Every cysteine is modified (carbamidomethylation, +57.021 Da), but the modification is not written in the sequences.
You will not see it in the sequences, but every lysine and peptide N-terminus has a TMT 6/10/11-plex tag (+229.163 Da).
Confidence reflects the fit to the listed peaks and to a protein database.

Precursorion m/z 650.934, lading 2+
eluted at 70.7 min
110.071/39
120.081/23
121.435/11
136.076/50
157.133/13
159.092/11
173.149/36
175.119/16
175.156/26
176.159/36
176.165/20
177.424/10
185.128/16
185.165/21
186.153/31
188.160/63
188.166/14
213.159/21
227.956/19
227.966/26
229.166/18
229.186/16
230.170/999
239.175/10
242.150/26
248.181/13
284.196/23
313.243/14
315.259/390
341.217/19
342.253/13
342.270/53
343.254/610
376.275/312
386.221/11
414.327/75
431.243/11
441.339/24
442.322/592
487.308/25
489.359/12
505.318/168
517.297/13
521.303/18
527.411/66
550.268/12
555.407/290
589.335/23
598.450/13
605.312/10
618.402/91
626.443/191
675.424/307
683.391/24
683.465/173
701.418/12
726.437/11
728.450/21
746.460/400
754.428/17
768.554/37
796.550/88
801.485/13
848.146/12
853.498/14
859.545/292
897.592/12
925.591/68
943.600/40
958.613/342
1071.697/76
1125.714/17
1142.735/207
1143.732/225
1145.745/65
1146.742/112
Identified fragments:
int. IA-CO 157.133
int. IA 185.128
int. VI-CO 185.165
int. VI 213.159
cleaved tag 230.170
int. IAG 242.150
int. VIA 284.196
a1 315.259
int. VIAG 341.217
b1 343.254
y1 376.275
a2 414.327
b2 442.322
y2-H2O 487.308
y2 505.318
a3 527.411
b3 555.407
a4 598.450
y3 618.402
b4 626.443
y4 675.424
b5 683.465
y5-H2O 728.450
y5 746.460
a6 768.554
b6 796.550
y6 859.545
a7 897.592
b7 925.591
y7 958.613
Candidates:
1) IVIAGLEK: 0.99
Elemental formula: C55[13C]8H111N11[15N]2O15 | Monoisotopic mass: 1299.8532 Da | Intensity explained: 79% | Bonds covered: 7 of 7 | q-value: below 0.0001 | Taxon: Drosophila melanogaster | Observed mass: 1299.853 Da | Residues the ladder does not order: none

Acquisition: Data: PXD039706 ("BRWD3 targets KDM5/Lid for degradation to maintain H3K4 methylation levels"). Derived from Drosophila melanogaster. The protease used was trypsin. MS2 spectra: HCD, acquired on Orbitrap Fusion.